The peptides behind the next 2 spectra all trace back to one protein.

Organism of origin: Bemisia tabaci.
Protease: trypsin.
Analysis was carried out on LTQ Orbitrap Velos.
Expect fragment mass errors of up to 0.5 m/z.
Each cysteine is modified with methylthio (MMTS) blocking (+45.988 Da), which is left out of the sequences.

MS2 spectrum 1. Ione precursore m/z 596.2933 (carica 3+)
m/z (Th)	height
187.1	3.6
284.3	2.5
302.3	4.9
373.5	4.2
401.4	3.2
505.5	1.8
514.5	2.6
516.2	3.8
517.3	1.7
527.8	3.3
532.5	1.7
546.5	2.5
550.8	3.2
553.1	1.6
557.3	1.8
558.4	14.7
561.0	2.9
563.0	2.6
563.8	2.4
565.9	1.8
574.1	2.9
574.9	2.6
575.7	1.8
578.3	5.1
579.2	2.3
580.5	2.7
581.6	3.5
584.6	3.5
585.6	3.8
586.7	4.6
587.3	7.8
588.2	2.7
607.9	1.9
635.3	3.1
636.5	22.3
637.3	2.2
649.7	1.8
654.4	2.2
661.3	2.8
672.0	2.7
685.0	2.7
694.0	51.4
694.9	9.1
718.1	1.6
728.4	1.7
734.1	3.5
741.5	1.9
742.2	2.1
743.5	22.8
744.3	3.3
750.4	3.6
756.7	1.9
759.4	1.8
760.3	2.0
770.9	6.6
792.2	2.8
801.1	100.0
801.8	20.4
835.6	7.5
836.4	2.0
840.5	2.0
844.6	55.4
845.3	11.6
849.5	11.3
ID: VSDVDGVSMHVAEINSK
Match probability: 0.99
Ion assignments: 661.3 [y6] | 558.4 [y10++] | 636.5 [y12++] | 694.0 [y13++] | 743.5 [y14++] | 801.1 [y15++] | 844.6 [y16++] | 187.1 [b2] | 302.3 [b3] | 516.2 [b5] | 517.3 [b5 isotope]

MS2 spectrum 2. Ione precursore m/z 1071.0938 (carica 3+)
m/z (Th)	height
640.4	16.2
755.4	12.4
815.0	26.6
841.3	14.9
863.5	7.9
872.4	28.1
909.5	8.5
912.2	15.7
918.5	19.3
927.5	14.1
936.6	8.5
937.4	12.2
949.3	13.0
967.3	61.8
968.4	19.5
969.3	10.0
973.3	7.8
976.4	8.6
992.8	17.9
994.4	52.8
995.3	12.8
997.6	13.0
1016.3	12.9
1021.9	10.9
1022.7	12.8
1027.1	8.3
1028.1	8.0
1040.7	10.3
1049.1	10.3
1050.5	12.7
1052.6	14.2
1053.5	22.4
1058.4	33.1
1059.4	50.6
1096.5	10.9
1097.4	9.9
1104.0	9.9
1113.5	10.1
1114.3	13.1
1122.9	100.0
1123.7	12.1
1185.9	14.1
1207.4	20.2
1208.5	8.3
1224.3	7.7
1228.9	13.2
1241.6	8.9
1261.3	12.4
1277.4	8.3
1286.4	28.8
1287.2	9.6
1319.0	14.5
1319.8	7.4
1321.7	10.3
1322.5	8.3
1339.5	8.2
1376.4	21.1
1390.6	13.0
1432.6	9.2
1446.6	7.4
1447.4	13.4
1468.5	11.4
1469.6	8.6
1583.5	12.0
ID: MAQEDHEAGYEDHDDEDQEPDDAHLTAK
Match probability: 0.99
Ion assignments: 640.4 [y6] | 755.4 [y7] | 967.3 [y9] | 1096.5 [y10] | 1224.3 [y11] | 1339.5 [y12] | 1468.5 [y13] | 1583.5 [y14] | 918.5 [y16++] | 1040.7 [y18++] | 1185.9 [y21++] | 1319.0 [y23++] | 912.2 [b8] | 1261.3 [b11] | 815.0 [b14++] | 872.4 [b15++] | 936.6 [b16++] | 994.4 [b17++] | 1058.4 [b18++] | 1122.9 [b19++] | 1228.9 [b21++] | 1286.4 [b22++] | 1390.6 [b24++] | 1447.4 [b25++] | 949.3 [y9-H2O] | 1277.4 [b22-H2O++] | 1376.4 [b12 or y24++] | 968.4 [y9 isotope] | 1469.6 [y13 isotope]

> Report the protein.
Uncharacterized protein (BEMITA_LOCUS8609, A0A9P0AFT7).

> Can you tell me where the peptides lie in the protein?
MAQEDHEAGYEDHDDEDQEPDDAHLTAK (299-326), VSDVDGVSMHVAEINSK (1267-1283).

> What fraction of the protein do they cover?
Of 1458 residues, they cover 45 (3%).